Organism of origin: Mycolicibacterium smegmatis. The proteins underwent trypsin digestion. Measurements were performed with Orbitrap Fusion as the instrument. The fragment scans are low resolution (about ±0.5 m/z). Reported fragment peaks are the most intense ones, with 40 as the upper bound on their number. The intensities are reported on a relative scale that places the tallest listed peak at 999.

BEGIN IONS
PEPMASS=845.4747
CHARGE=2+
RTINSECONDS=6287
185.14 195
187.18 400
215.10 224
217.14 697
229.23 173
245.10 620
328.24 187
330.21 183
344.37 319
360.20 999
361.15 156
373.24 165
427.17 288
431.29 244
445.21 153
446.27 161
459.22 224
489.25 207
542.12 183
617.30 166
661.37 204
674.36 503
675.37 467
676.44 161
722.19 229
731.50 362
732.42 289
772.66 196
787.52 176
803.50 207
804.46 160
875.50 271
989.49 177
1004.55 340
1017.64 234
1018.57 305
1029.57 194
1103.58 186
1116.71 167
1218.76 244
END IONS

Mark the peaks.
  661.37 y7
  732.42 y8
  803.50 y9
  459.22 y10^2+
  1017.64 y11
  1116.71 y12
  215.10 b2
  330.21 b3
  427.17 b4
  1029.57 b10
  431.29 y4-NH3
  187.18 a2

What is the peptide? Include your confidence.
TLDPFVTLAAAAAVTTK, 0.99

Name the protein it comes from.
N5,N10-methylenetetrahydromethanopterin reductase-related protein (MSMEG_1996, A0QTX2), residues 71 to 87; number of other genes with the same peptide: 1.

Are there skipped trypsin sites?
Missed sites: 0.

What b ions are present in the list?
b2, b3, b4 and b10.